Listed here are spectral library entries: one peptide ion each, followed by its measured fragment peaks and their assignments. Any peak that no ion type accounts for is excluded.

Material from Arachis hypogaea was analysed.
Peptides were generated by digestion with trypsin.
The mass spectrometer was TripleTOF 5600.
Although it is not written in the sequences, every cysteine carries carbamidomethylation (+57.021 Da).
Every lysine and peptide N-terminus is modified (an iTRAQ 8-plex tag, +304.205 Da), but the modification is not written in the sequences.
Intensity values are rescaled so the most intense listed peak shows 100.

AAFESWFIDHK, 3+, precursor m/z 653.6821
110.072; 18 Imm-H
159.092; 30 Imm-W
305.214; 28 tag ion
447.295; 10 b2
451.316; 100 y1
588.376; 14 y2
594.348; 13 b3
723.404; 8 b4
792.426; 12 y10^2+
816.481; 11 y4
963.558; 11 y5
996.499; 11 b6
Conf.: confident

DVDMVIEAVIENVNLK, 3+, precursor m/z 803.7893
413.240; 10 internal-VIEA
420.240; 32 b1
451.311; 62 y1
519.312; 15 b2
564.395; 19 y2
678.442; 35 y3
737.377; 12 a4
765.387; 100 b4
864.433; 21 b5
891.540; 17 y5
977.538; 18 b6
1003.587; 10 y6-NH3
1020.608; 11 y6
1106.571; 24 b7
1133.666; 14 y7
1177.609; 19 b8
1276.678; 26 b9
Conf.: confident

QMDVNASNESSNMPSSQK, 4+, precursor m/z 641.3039
405.273; 20 a1
433.266; 68 b1
434.289; 10 y1-NH3
451.321; 61 y1
536.316; 14 a2
562.356; 23 y2-NH3
564.310; 36 b2
579.376; 25 y2
679.337; 92 b3
735.426; 14 y4-H2O
753.444; 37 y4
778.418; 17 b4
832.481; 37 y5-H2O
850.501; 100 y5
963.501; 28 b6
981.520; 14 y6
1032.500; 18 b7-H2O
1050.513; 13 b7
Conf.: confident

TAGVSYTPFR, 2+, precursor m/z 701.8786
136.077; 4 Imm-Y
175.120; 7 y1
305.160; 2 y2-NH3
305.212; 5 tag ion
402.215; 8 y3-NH3
406.263; 2 b1
419.241; 7 y3
683.361; 2 y5
692.885; 8 precursor-H2O^2+
770.374; 4 y6
865.465; 3 b6-H2O
883.480; 2 b6
926.479; 10 y8
966.510; 3 b7-H2O
997.510; 4 y9
1402.760; 100 precursor
Conf.: confident

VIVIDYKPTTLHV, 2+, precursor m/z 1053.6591
255.150; 19 y2
376.283; 39 a1
404.289; 55 b1
517.368; 100 b2
588.430; 13 a3
616.436; 59 b3
667.375; 60 y6
729.526; 33 b4
824.486; 15 internal-IDYK
844.560; 43 b5
995.090; 33 b12^2+
1007.613; 17 b6
1044.646; 22 precursor-H2O^2+
1262.723; 35 y8
1377.746; 22 y9
1439.908; 31 b7
1490.852; 26 y10
Conf.: confident